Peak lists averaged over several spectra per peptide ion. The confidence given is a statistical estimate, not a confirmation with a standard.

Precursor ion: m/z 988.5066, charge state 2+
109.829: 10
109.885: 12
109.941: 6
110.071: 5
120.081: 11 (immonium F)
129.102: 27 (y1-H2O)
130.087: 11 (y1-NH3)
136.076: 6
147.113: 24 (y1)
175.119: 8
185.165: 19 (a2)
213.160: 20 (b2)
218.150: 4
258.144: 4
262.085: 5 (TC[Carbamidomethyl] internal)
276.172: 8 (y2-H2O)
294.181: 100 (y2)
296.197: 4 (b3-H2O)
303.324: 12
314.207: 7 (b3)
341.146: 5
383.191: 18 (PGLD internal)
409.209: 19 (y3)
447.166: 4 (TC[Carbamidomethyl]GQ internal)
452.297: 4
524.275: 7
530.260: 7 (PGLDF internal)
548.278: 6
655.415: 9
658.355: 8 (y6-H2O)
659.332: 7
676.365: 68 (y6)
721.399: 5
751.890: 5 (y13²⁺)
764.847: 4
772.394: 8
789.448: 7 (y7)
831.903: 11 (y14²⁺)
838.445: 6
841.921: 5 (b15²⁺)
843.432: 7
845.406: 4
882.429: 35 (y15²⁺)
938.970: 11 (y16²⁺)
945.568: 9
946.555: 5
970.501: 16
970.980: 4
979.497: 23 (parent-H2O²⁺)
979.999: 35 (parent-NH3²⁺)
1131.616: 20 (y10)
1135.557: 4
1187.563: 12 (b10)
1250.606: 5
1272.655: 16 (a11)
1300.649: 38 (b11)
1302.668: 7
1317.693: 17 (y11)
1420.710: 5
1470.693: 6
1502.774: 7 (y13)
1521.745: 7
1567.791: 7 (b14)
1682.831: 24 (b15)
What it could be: {"VLTC[Carbamidomethyl]GQWGERIPGLDFK": "secure, 99%"}
Order taken from the database: G5-Q6, G8-R10, P12-L14

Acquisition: The origin of the sample is Escherichia coli. Peptides were fragmented with HCD.